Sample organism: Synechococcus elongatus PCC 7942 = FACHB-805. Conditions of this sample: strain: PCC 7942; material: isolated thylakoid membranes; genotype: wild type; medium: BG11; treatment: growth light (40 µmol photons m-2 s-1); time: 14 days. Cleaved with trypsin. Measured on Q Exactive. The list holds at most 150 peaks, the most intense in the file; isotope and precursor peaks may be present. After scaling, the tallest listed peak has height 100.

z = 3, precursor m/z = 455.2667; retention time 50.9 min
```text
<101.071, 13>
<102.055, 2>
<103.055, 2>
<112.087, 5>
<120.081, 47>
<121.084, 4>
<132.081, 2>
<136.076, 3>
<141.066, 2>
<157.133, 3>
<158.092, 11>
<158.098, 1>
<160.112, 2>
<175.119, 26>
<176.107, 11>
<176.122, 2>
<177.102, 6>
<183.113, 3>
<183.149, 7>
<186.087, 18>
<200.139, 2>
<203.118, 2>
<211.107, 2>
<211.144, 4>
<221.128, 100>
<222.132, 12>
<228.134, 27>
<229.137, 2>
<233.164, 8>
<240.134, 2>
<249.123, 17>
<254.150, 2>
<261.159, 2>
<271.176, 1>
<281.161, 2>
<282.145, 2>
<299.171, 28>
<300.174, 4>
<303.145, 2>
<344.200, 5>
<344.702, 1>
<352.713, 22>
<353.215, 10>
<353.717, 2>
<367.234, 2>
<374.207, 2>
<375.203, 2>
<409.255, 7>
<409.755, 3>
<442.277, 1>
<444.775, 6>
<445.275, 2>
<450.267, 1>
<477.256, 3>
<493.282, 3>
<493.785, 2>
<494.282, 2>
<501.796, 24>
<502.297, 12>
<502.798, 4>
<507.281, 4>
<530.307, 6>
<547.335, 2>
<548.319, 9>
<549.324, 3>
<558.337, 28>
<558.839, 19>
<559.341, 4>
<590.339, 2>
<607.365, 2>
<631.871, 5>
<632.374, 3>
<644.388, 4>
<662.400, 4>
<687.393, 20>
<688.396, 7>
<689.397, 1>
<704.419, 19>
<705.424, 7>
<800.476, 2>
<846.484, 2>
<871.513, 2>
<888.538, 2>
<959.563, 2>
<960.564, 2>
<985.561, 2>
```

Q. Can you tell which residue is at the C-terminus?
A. Arginine (R).

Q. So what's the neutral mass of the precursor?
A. The expression (m/z − 1.00728) × 3 evaluates to 1362.778 Da.

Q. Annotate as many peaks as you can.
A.
175.119: y1+
607.365: y4+
704.419: y5+
352.713: y5++
409.255: y6++
888.538: y7+
444.775: y7++
501.796: y8++
558.337: y9++
631.871: y10++
249.123: b2+
158.092: y1-NH3+
477.256: y3-NH3+
590.339: y4-NH3+
687.393: y5-NH3+
800.476: y6-NH3+
871.513: y7-NH3+
985.561: y8-NH3+
493.282: y8-NH3++
344.200: b3-H2O+
221.128: a2+
183.149: int LP-CO
186.087: int NA
200.139: int IN-CO
211.144: int LP
228.134: int IN
233.164: int FI-CO
261.159: int FI
299.171: int INA
374.207: int PIY
375.203: int FIN
530.307: int PIYR
112.087: imm R-NH3
120.081: imm F
136.076: imm Y
121.084: imm F isotope
176.122: y1+ isotope
222.132: a2+ isotope
229.137: int IN isotope
300.174: int INA isotope
353.215: y5++ isotope
353.717: y5++ 2nd isotope
409.755: y6++ isotope
445.275: y7++ isotope
493.785: y8-NH3++ isotope
502.297: y8++ isotope
502.798: y8++ 2nd isotope
558.839: y9++ isotope
559.341: y9++ 2nd isotope
632.374: y10++ isotope
688.396: y5-NH3+ isotope
689.397: y5-NH3+ 2nd isotope
705.424: y5+ isotope

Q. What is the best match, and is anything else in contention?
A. TFINALPIYRR [0.99]

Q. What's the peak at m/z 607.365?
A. The identity of the m/z 607.365 peak is y4+: the last 4 residues (IYRR), charge 1+.